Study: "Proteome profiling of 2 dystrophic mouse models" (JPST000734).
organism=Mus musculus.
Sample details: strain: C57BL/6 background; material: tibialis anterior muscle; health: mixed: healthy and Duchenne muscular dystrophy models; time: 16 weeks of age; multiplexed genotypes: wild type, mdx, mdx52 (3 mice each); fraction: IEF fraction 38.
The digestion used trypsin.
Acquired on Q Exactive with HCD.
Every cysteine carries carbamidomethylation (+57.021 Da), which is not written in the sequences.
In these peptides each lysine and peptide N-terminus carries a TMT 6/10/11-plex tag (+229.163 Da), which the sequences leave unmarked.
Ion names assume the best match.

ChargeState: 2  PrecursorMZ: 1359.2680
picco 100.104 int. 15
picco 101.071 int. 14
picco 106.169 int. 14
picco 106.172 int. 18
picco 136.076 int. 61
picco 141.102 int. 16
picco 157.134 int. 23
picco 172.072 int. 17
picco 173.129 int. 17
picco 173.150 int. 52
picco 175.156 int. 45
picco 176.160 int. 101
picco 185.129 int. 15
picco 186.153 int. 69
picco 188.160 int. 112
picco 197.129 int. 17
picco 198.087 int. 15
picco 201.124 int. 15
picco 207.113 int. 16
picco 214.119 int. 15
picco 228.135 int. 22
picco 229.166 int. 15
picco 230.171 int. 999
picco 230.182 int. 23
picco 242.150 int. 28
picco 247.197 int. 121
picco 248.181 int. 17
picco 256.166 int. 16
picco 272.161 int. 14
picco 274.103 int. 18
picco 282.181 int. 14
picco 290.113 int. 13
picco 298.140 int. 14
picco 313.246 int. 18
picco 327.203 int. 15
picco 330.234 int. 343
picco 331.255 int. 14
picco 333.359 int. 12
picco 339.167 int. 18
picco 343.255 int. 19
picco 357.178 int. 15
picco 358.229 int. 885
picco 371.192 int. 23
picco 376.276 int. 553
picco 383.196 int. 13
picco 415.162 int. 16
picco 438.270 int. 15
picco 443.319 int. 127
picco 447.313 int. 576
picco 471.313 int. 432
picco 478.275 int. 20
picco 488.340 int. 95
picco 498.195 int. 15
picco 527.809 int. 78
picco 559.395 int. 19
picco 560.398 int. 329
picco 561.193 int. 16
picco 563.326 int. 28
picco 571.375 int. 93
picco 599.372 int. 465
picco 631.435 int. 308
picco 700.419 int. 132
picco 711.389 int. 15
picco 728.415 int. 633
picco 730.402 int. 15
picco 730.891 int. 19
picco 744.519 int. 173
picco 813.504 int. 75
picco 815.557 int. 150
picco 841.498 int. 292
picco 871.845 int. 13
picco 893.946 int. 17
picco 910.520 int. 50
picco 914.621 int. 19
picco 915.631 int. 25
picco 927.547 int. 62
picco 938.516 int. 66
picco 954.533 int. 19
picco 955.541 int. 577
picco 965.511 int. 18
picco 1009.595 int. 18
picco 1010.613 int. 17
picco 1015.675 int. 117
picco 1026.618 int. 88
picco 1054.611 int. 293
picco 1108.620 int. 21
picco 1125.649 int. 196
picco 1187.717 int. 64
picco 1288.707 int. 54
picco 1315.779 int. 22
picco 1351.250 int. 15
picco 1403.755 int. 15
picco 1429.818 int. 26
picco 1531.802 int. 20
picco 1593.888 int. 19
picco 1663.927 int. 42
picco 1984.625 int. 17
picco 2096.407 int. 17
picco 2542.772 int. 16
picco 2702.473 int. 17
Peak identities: {"whole tag": 230.171, "b1+": 358.229, "b4+": 728.415, "b6+": 955.541, "y2+": 447.313, "y1+": 376.276, "b3+": 599.372, "b2+": 471.313, "a1+": 330.234, "y3+": 560.398, "y4+": 631.435, "b7+": 1054.611, "b5+": 841.498, "b8+": 1125.649, "y5+": 744.519, "y6+": 815.557, "a4+": 700.419, "a2+": 443.319, "y8+": 1015.675, "a3+": 571.375, "a7+": 1026.618, "a5+": 813.504, "b6-NH3+": 938.516, "y10+": 1187.717, "a6+": 927.547, "immonium Y": 136.076, "b9+": 1288.707, "y15+": 1663.927, "int LQ": 242.150, "y13+": 1429.818, "int LQE": 371.192, "int AL-CO": 157.134, "int LN": 228.135, "y12+": 1315.779, "b8-NH3+": 1108.620, "y7+": 914.621, "int ELN-H2O": 339.167, "int GDT": 274.103, "int NG": 172.072, "int TV-CO": 173.129, "int ALA": 256.166, "b4-NH3+": 711.389, "int ELN": 357.178, "int AL": 185.129, "int TV": 201.124, "int LNV": 327.203, "int NV": 214.119, "int TVA": 272.161, "immonium Q": 101.071}
Hits:
1. QLQELNVAYNGAGDTVALALAK: secure, 99%
PTMs: only the fixed ones
Formula: C115[13C]8H203N29[15N]2O37
Theoretical neutral mass: 2716.5165 Da
Error: +1.8 ppm
Bonds covered: 19 of 21
Protein: NLR family member X1 (Nlrx1, Q3TL44)
Position in protein: 836-857
Protein's organism: Mus musculus
Order not fixed by the main ion series: G11-A12, G13-D14